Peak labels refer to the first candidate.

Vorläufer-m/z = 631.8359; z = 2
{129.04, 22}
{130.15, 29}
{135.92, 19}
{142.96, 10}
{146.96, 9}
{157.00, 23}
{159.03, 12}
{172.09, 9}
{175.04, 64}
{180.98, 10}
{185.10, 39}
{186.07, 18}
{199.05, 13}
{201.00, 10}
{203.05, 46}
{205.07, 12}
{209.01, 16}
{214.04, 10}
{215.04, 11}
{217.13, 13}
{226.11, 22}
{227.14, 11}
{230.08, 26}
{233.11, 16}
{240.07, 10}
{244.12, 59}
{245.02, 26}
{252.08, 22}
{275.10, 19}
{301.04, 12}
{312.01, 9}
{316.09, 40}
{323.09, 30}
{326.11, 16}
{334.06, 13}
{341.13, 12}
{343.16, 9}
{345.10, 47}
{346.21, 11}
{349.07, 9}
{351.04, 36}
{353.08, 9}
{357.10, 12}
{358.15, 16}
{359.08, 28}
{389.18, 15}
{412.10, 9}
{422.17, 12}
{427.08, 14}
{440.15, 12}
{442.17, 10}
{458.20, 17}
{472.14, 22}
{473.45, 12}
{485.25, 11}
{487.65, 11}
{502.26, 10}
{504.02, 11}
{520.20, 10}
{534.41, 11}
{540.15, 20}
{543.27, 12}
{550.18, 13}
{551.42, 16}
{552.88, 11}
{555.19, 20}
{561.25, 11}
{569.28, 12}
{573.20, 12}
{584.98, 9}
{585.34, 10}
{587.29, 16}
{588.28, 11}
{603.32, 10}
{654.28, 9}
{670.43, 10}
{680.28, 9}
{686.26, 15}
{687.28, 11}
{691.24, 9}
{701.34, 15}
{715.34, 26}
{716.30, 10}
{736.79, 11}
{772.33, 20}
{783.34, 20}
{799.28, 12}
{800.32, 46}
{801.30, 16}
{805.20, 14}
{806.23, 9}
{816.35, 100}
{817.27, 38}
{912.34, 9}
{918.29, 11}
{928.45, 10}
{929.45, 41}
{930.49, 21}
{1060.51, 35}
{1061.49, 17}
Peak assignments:
ion	m/z
y2	244.12
y3	345.10
y4	458.20
y5	587.29
y6	715.34
y7	816.35
y8	929.45
y9	1060.51
b2	203.05
b3	334.06
y1-H2O	129.04
y2-H2O	226.11
y5-H2O	569.28
b2-H2O	185.10
b3-H2O	316.09
a2	175.04
y6 M+1	716.30
y7 M+1	817.27
y8 M+1	930.49
y9 M+1	1061.49
Peptide: TTMLTQEITPK
Match probability: 0.99
Mods: none
Monoisotopic mass: 1261.6588 Da
Precursor error: -1.2 ppm
Bond coverage: 8 of 10
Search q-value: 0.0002
From protein: Trans-hexaprenyltranstransferase (Tery_0157, Q11A23)
Order not shown by the fragments: P10-K11

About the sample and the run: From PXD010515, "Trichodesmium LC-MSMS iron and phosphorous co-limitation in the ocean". Material from Trichodesmium erythraeum IMS101 was analysed. Sample conditions: strain: IMS101. The proteins were cleaved with trypsin. Run on Orbitrap Fusion. Fragments were measured at unit resolution, so match them within 0.5 m/z.